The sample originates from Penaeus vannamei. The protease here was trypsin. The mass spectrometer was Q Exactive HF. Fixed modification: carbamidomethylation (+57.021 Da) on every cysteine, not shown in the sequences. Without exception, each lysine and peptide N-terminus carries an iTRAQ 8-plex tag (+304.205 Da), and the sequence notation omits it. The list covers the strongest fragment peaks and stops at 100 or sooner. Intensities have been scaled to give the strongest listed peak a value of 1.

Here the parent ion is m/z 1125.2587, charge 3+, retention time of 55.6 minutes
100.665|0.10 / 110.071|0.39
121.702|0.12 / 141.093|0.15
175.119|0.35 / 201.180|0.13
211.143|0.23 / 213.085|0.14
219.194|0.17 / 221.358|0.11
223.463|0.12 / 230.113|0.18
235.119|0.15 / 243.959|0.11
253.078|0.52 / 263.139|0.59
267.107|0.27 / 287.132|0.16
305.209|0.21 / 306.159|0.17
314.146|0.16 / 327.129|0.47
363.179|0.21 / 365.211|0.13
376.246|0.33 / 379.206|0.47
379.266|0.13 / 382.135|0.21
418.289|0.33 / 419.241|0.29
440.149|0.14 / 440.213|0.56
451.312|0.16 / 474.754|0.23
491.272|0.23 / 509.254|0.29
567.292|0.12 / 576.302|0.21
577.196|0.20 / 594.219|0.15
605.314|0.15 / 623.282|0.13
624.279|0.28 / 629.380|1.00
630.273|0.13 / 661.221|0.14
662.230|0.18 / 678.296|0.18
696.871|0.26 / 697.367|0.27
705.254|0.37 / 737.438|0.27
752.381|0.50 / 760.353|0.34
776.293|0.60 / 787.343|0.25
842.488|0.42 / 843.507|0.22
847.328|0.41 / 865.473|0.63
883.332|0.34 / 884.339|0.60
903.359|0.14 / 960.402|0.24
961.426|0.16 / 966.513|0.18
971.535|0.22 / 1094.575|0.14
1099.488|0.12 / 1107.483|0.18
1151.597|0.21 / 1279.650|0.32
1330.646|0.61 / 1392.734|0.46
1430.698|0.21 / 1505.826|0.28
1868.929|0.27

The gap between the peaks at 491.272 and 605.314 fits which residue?
Difference 114.042, in line with asparagine (N) (residue mass 114.043).

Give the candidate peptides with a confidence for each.
#1 ADNFLTQGQLLPDNLVGACAEGGVPIIMR: 99%

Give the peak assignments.
175.119	y1
287.132	int. TQG
305.209	intact tag
306.159	y2
314.146	int. QGQ
327.129	int. PDN
376.246	b1
419.241	y3
440.213	int. LPDN
491.272	b2
605.314	b3
629.380	y5
752.381	b4
842.488	y8
865.473	b5
966.513	b6
971.535	y9
1094.575	b7
1151.597	b8
1279.650	b9
1330.646	y13
1392.734	b10
1505.826	b11
1868.929	y18

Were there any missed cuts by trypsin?
None present.

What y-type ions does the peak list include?
y1, y2, y3, y5, y8, y9, y13 and y18.

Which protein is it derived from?
S-formylglutathione hydrolase (C7M84_002158, A0A3R7QHJ7), residues 197 to 225.

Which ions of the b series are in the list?
b1, b2, b3, b4, b5, b6, b7, b8, b9, b10 and b11.